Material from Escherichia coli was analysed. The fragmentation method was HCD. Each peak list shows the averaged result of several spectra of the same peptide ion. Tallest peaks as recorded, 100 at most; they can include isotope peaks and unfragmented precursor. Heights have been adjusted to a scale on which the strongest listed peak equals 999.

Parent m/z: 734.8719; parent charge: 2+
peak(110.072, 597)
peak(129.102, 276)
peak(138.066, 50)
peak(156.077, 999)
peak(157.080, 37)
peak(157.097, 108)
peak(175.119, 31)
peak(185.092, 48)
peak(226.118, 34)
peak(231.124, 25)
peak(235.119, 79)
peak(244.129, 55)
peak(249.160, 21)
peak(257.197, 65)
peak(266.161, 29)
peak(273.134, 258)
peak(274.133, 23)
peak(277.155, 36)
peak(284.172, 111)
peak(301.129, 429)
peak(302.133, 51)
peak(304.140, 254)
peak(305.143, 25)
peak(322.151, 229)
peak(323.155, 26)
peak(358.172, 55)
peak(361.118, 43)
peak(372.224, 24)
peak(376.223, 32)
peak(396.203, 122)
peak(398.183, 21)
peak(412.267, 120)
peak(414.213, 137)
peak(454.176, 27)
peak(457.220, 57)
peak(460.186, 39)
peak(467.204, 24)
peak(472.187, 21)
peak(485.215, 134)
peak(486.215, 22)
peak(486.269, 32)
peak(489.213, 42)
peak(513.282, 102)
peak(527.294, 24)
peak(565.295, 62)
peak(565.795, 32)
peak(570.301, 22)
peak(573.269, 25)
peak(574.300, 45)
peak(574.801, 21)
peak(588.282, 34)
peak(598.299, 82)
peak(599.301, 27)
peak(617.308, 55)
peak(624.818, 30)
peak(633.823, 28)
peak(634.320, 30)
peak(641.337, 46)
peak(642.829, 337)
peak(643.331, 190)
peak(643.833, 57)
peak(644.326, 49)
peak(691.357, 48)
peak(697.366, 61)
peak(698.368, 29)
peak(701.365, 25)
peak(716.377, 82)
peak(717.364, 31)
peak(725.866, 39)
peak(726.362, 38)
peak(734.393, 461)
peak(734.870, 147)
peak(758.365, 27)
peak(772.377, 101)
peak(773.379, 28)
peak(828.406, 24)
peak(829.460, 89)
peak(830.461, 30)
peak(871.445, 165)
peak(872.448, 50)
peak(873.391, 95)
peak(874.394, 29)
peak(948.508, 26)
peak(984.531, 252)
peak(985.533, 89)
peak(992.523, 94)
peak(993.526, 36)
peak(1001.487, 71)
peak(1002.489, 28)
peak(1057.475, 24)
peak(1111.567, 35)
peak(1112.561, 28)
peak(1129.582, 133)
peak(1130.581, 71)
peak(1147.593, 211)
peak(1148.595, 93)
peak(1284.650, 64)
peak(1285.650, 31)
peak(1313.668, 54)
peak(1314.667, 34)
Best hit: SPHYIVMNDKKH, firm
Chemical formula: C65H101N19O18S
Monoisotopic mass: 1467.7293 Da
Intensity explained: 80%
Cleavages seen: 11 of 11
Source protein: Glutamate/gamma-aminobutyrate antiporter (gadC, P63235)
Residues: 500-511
Assignments: y1 (156.077), y2 (284.172), y3 (412.267), y4 (527.294), y5 (641.337), y6 (772.377), y7 (871.445), y8 (984.531), y9 (1147.593), y9 2+ (574.300), y10 (1284.650), y10 2+ (642.829), y11 2+ (691.357), b2 (185.092), b3 (322.151), b4 (485.215), b5 (598.299), b6 (697.366), b7 (828.406), b9 (1057.475), b11 (1313.668), y1-H2O (138.066), y2-H2O (266.161), y9-H2O (1129.582), y9-H2O 2+ (565.295), y10-H2O 2+ (633.823), y10-NH3 2+ (634.320), b3-H2O (304.140), b4-H2O (467.204), a2 (157.097), a4 (457.220), a5 (570.301), precursor-H2O 2+ (725.866), precursor 2+ (734.870), int(PH) (235.119), int(DK) (244.129), int(YI-CO) (249.160), int(KK) (257.197), int(HY-CO) (273.134), int(YI) (277.155), int(HY) (301.129), int(NDK) (358.172), int(MND) (361.118), int(DKK) (372.224), int(YIV) (376.223), int(PHY) (398.183), int(HYI) (414.213), int(VMND) (460.186), int(NDKK) (486.269), int(MNDK) (489.213), int(HYIV) (513.282), H immonium (110.072), y1 isotope (157.080), int(HY-CO) isotope (274.133), int(HY) isotope (302.133), b3-H2O isotope (305.143), b3 isotope (323.155), b4 isotope (486.215), y9-H2O 2+ isotope (565.795), y9 2+ isotope (574.801), b5 isotope (599.301), y10 2+ isotope (643.331), y10 2+ 2nd isotope (643.833), y10 2+ 3rd isotope (644.326), b6 isotope (698.368), precursor-H2O 2+ isotope (726.362), y6 isotope (773.379), y7 isotope (872.448), y8 isotope (985.533), y9-H2O isotope (1130.581), y9 isotope (1148.595), y10 isotope (1285.650), b11 isotope (1314.667)